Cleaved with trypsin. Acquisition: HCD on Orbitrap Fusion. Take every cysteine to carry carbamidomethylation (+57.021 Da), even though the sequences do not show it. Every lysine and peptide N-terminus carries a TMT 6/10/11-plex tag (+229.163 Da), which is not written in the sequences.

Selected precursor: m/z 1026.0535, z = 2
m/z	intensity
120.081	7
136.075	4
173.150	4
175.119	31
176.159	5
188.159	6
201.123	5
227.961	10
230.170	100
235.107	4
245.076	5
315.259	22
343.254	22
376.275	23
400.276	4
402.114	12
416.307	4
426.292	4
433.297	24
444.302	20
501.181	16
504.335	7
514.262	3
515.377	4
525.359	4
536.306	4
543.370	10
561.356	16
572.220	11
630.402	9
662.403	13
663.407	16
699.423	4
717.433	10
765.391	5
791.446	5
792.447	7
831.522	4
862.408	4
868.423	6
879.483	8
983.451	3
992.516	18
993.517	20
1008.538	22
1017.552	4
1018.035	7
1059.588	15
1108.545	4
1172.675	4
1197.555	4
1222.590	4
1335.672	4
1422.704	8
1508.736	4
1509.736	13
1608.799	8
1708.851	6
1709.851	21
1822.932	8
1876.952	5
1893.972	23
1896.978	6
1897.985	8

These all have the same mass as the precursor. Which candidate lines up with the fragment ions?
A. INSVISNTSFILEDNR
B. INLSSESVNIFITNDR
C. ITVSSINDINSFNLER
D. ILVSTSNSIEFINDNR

Answer: C
Tally of matched b and y ions: 5 for A, 7 for B, 12 for C and 4 for D.

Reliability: 0.99
Annotated peaks: 120.081 is immonium F; 175.119 is y1+; 230.170 is cleaved tag; 315.259 is a1+; 343.254 is b1+; 416.307 is a2+; 426.292 is b2-H2O+; 444.302 is b2+; 514.262 is y4-NH3+; 515.377 is a3+; 525.359 is b3-H2O+; 543.370 is b3+; 630.402 is b4+; 699.423 is b5-H2O+; 717.433 is b5+; 765.391 is y6+; 862.408 is y7-NH3+; 992.516 is y8+; 993.517 is y8+ M+1; 1059.588 is b8+; 1172.675 is b9+; 1508.736 is y13+; 1708.851 is y15+